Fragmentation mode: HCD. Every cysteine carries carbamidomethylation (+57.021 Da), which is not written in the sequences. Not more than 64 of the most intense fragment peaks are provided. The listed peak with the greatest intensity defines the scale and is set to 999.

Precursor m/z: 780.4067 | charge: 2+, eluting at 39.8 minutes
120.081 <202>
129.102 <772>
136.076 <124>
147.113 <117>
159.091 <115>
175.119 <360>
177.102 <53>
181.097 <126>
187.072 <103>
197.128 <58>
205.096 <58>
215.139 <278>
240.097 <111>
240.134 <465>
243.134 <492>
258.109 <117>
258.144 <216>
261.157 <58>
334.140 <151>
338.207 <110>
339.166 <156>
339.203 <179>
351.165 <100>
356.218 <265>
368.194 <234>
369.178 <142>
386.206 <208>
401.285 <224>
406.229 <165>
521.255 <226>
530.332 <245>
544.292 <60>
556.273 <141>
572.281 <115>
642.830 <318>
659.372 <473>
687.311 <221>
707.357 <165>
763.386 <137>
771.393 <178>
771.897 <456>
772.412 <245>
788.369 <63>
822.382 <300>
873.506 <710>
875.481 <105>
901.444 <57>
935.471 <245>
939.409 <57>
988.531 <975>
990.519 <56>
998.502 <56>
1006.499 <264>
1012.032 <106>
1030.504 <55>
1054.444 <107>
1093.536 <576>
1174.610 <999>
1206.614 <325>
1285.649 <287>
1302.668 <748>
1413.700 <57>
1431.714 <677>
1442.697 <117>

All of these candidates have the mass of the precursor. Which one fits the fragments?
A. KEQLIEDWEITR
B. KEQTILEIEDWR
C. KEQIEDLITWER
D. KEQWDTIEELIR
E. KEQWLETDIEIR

The peptide is KEQWDTIEELIR (D). Tally of matched b and y ions: 7 for A, 6 for B, 6 for C, 15 for D and 10 for E.

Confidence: near certain, 99%
Annotated peaks: 159.091 = Imm-W; 175.119 = y1; 197.128 = int. TI-H2O; 215.139 = int. TI; 240.097 = int. EQ-H2O; 240.134 = b2-H2O; 243.134 = int. IE; 258.109 = int. EQ; 258.144 = b2; 338.207 = int. ELI-H2O; 356.218 = int. ELI; 368.194 = b3-H2O; 369.178 = b3-NH3; 386.206 = b3; 401.285 = y3; 530.332 = y4; 544.292 = a4; 572.281 = b4; 642.830 = y10-H2O 2+; 659.372 = y5; 687.311 = b5; 707.357 = y11-H2O 2+; 771.393 = precursor-H2O 2+; 771.897 = precursor-NH3 2+; 788.369 = b6; 873.506 = y7; 901.444 = b7; 988.531 = y8; 1174.610 = y9; 1285.649 = y10-NH3; 1302.668 = y10; 1413.700 = y11-H2O; 1431.714 = y11